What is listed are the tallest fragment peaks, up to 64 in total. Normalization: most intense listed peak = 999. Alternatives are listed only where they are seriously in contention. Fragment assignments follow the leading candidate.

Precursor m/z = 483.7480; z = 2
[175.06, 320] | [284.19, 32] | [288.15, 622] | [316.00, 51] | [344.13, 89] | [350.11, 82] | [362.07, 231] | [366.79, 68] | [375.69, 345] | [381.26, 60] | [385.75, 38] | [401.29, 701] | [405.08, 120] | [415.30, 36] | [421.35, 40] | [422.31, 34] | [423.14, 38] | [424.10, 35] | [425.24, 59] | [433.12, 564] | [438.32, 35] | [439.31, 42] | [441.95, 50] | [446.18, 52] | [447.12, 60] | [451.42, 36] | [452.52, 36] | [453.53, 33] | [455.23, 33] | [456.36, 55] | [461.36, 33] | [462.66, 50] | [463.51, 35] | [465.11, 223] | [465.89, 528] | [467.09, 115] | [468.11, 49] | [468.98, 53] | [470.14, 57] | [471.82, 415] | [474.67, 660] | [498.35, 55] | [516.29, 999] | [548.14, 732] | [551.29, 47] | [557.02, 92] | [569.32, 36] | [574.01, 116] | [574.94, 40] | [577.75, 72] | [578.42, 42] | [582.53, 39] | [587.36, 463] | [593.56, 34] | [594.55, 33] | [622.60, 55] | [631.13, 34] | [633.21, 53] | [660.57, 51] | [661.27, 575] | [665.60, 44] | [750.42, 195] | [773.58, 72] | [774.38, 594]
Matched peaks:
mz,ion
175.06,y_1 +R
288.15,y_2 +L
401.29,y_3 +L
516.29,y_4 +D
587.36,y_5 +A
750.42,y_6 +Y
375.69,y_6²⁺
498.35,y_4-H2O
569.32,y_5-H2O
362.07,b_3-H2O
433.12,b_4-H2O
661.27,b_6-H2O
774.38,b_7-H2O
423.14,a_4
474.67,prec-H2O²⁺
Peptide: ESYADLLR (confidence 99%)
Formula: C42H67N11O15
Precursor mass error: -0.4 ppm
Matched intensity: 60%
Backbone bonds with an ion: 6 of 7
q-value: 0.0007
Precursor neutral mass: 965.481 Da
Order not fixed by the main ion series: E1-S2

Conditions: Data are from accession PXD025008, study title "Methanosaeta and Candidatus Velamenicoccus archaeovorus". Sample conditions: run type: fraction series; organism: Methanosaeta and Candidatus Velamenicoccus archaeovorus (enrichment culture); material: cells; medium: methanogenic medium with limonene as carbon source; extract: 10 000 S pellet (10kS cells); fraction: gel slice 01. Digested with trypsin. Measured on LTQ Orbitrap Velos (CID). The fragment scans are low resolution (about ±0.5 m/z).